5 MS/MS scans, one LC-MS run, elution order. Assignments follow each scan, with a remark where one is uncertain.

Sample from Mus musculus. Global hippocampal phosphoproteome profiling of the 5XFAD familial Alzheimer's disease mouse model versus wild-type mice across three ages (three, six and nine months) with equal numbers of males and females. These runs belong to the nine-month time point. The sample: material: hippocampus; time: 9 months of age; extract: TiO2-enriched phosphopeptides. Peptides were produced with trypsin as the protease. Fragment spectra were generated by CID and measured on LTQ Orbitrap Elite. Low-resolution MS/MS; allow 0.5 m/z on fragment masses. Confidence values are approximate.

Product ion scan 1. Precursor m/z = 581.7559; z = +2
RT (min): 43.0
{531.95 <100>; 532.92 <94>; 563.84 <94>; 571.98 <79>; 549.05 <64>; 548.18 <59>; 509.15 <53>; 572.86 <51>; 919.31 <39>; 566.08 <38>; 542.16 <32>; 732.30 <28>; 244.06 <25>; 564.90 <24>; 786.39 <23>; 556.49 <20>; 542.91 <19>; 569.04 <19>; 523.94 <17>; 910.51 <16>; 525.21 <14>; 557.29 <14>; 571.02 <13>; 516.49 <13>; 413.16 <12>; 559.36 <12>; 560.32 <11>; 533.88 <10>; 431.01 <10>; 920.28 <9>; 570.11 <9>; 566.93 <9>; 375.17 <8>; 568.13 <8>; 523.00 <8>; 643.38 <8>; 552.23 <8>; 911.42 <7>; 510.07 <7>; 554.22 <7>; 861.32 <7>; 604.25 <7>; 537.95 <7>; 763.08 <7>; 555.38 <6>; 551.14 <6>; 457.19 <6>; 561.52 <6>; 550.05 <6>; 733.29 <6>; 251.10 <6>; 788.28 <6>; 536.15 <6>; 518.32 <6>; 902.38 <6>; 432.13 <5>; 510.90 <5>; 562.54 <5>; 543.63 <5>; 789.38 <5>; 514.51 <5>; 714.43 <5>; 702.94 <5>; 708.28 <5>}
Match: not identified
Precursor neutral mass: 1161.497 Da

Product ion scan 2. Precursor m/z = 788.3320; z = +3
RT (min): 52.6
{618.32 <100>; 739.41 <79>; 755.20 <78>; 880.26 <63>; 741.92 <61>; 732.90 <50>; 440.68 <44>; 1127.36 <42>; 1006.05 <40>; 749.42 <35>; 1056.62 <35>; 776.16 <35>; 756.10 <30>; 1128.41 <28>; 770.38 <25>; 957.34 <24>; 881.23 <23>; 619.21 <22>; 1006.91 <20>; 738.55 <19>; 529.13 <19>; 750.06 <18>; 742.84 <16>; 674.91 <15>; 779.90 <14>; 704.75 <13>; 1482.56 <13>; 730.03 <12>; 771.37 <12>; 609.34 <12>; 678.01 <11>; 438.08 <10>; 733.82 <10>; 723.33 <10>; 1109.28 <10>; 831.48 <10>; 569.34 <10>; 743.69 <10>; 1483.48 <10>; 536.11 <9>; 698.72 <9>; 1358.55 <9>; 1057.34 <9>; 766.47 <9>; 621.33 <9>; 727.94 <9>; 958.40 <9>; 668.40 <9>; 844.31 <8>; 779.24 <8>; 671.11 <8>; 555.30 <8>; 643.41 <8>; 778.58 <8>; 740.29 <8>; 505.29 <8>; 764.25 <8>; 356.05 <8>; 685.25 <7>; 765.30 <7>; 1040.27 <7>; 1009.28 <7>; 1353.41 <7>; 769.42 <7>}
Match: none found
Precursor neutral mass: 2361.974 Da

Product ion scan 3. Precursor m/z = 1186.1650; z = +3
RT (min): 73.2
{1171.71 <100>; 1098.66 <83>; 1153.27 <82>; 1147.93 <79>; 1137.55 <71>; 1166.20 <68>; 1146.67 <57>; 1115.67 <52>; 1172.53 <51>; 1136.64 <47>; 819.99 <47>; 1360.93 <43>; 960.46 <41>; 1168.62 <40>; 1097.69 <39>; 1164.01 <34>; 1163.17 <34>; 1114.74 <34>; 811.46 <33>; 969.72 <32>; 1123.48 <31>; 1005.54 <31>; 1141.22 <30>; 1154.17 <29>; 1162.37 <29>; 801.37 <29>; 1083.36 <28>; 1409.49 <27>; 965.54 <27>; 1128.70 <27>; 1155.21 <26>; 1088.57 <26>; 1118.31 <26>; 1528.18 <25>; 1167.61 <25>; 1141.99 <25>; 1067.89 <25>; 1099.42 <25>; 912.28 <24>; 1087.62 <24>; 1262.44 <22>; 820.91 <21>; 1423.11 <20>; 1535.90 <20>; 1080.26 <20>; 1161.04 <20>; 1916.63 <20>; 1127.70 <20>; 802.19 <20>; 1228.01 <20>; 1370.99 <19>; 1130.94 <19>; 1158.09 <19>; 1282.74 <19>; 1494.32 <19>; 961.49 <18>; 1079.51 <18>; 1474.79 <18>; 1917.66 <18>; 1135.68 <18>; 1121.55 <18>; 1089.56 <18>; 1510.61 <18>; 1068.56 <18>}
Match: not identified
Precursor neutral mass: 3555.473 Da

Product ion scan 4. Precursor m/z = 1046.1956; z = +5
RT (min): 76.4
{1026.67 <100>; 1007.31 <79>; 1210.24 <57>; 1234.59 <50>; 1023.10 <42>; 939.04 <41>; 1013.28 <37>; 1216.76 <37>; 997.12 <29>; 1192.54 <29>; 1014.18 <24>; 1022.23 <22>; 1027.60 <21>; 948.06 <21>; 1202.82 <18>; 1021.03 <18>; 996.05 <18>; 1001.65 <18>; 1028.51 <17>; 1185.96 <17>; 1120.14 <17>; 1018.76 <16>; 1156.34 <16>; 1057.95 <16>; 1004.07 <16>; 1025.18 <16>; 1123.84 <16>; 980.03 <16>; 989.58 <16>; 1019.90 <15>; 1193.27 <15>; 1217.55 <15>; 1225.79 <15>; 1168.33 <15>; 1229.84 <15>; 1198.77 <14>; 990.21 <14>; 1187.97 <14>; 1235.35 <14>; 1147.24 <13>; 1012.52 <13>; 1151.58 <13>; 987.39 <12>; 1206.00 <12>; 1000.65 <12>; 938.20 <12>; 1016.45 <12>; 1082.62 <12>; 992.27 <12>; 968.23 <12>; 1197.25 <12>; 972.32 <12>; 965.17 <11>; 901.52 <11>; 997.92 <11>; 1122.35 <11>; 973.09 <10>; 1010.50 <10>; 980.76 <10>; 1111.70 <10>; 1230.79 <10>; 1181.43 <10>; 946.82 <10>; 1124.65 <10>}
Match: no reliable match
Precursor neutral mass: 5225.942 Da

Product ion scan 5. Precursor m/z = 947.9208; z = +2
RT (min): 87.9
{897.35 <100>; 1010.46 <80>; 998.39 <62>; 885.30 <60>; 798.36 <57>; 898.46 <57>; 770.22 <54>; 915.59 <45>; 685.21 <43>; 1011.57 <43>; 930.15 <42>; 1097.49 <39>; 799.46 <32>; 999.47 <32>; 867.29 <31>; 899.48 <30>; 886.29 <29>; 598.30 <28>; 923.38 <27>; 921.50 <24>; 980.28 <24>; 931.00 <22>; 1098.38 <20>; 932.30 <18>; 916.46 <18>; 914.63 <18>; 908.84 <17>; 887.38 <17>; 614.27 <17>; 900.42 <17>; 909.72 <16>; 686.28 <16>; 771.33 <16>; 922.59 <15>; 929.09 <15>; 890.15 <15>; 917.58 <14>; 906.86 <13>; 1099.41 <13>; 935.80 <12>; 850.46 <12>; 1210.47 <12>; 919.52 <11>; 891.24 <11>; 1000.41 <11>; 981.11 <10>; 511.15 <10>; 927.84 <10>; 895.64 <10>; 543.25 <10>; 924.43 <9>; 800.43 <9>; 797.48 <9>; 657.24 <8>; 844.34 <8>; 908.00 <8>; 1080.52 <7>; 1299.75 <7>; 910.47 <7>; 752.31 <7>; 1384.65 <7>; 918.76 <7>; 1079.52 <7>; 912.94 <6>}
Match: unassigned
Precursor neutral mass: 1893.827 Da